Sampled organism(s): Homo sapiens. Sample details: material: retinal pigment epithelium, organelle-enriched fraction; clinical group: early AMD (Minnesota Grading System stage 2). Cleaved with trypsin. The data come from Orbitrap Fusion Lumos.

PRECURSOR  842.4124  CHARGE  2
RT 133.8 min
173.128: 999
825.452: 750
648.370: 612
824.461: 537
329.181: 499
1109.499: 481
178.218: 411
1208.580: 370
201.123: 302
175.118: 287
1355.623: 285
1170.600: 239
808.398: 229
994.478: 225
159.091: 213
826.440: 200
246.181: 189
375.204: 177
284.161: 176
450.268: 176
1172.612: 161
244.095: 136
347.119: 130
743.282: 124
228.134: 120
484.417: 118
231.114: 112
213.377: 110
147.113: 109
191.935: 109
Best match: SIQFVDWC[+57.0215]PTGFKV
Match probability: 99%
PTMs: carbamidomethylation on C8 | Formula: C79H114N18O21S | Calculated mass: 1682.8127 Da | Precursor error: -1.4 ppm | Intensity explained: 55% | Bond coverage: 9 of 13 | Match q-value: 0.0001
Assigned peaks:
173.128: 999 (a2)
825.452: 750 (unassigned)
648.370: 612 (y6)
824.461: 537 (unassigned)
329.181: 499 (b3)
1109.499: 481 (y9)
178.218: 411 (unassigned)
1208.580: 370 (y10)
201.123: 302 (b2)
175.118: 287 (unassigned)
1355.623: 285 (y11)
1170.600: 239 (unassigned)
808.398: 229 (y7)
994.478: 225 (y8)
159.091: 213 (imm W)
826.440: 200 (unassigned)
246.181: 189 (y2)
375.204: 177 (int. QFV)
284.161: 176 (unassigned)
450.268: 176 (y4)
1172.612: 161 (unassigned)
244.095: 136 (unassigned)
347.119: 130 (unassigned)
743.282: 124 (unassigned)
228.134: 120 (unassigned)
484.417: 118 (unassigned)
231.114: 112 (unassigned)
213.377: 110 (unassigned)
147.113: 109 (unassigned)
191.935: 109 (unassigned)